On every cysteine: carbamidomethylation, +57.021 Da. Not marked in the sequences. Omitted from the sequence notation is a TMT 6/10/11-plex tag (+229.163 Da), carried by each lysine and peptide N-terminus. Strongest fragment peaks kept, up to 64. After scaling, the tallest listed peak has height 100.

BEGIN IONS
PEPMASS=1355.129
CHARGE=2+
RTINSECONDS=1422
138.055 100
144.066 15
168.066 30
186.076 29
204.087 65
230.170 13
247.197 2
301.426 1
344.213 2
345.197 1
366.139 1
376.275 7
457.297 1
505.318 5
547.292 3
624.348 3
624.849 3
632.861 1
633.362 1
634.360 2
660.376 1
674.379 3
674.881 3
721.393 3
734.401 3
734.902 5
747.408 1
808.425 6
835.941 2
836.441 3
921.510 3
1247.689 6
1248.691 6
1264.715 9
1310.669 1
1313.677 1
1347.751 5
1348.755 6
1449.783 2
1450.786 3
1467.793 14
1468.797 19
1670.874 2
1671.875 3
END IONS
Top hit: NISSEEK plus an N-glycan near 1445 Da; its composition is open, high
Measured neutral mass: 2708.243 Da
Fragment annotation: HexNAc fragment at 138.055; HexNAc at 204.087; HexNAc-2H2O at 168.066; HexNAc-H2O at 186.076; Y1 isotope at 1468.797; HexNAc fragment at 144.066; Y1 at 1467.793; intact tag at 230.170; Y0 at 1264.715; y1 at 376.275; y5 at 808.425; y2 at 505.318; Y1(2+) isotope at 734.902; y4 at 721.393; Y1(2+) at 734.401; Y2 isotope at 1671.875; y6 at 921.510; Y2(2+) isotope at 836.441; y3 at 634.360; b1 at 344.213; Y2 at 1670.874; Y2(2+) at 835.941; Y0(2+) isotope at 633.362; HexHexNAc at 366.139; Y0(2+) at 632.861; b2 at 457.297

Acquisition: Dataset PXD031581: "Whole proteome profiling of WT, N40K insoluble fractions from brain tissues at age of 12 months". The sample originates from Mus musculus. The sample: run type: fraction series; material: hippocampus; time: 12 months of age; extract: RIPA-insoluble fraction (8 M urea, 2% SDS); tmt mix: wild type and N40K transgenic; fraction: 28. Digestion of the proteins employed trypsin. Spectra were recorded on Q Exactive HF using HCD fragmentation.